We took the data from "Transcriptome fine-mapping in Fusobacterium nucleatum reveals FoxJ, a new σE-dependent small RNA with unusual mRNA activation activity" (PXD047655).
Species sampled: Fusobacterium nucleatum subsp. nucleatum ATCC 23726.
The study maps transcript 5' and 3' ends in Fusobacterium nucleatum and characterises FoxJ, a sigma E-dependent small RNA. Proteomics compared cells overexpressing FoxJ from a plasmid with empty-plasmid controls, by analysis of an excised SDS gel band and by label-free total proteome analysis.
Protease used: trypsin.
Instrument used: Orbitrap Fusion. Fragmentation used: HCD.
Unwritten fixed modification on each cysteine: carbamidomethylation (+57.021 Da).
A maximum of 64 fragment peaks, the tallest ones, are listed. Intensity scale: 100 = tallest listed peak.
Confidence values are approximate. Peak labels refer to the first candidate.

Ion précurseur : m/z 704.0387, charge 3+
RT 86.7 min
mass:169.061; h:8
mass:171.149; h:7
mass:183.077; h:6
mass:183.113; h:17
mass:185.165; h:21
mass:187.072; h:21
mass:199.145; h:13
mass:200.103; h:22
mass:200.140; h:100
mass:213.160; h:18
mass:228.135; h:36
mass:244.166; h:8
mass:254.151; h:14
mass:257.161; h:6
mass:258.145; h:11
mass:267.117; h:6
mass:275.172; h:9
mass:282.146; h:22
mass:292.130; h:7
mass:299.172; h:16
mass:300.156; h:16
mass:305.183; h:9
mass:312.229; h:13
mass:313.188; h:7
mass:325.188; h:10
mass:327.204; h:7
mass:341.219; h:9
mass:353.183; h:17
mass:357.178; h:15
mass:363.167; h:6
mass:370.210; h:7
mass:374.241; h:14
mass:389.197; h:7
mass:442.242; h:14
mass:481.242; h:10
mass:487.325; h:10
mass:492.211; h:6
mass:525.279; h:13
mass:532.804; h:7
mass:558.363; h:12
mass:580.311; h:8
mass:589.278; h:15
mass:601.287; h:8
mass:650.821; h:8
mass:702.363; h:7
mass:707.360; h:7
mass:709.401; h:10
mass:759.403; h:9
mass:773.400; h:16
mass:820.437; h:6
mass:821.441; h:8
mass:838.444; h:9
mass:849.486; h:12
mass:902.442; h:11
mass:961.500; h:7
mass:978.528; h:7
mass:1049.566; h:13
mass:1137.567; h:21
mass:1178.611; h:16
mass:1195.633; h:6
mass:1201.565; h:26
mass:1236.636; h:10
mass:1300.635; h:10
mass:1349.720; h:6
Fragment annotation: 305.183 [y3+ +SAK] | 442.242 [y4+ +H] | 589.278 [y5+ +M(+15.99)] | 702.363 [y6+ +I] | 773.400 [y7+ +A] | 902.442 [y8+ +E] | 1201.565 [y11+ +GNQ] | 601.287 [y11++] | 1300.635 [y12+ +V] | 650.821 [y12++] | 707.360 [y13++ +L] | 187.072 [b2+ +EG] | 300.156 [b3+ +L] | 200.140 [y2-H2O+] | 525.279 [y5-CH4SO+] | 709.401 [y7-CH4SO+] | 838.444 [y8-CH4SO+] | 1137.567 [y11-CH4SO+] | 1236.636 [y12-CH4SO+] | 1349.720 [y13-CH4SO+] | 169.061 [b2-H2O+] | 282.146 [b3-H2O+] | 353.183 [b4-H2O+] | 481.242 [b5-H2O+] | 580.311 [b6-H2O+] | 299.172 [internal AQV] | 312.229 [internal VVL] | 313.188 [internal LAQ] | 327.204 [internal QVV] | 370.210 [internal GLAQ]
Leading candidate: EGLAQVVLVGNQEAIM(+15.99)HSAK
P(correct): 99%
Modified residues: oxidation on M16
Elemental formula: C90H152N26O30S
Precursor error: +2.6 ppm
Backbone bonds with an ion: 11 of 19
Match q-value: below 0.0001
Protein match: Phosphate acetyltransferase (pta, D5RD20)
Residues the ladder does not order: E1-G2, A4-V7, G10-Q12, S18-K20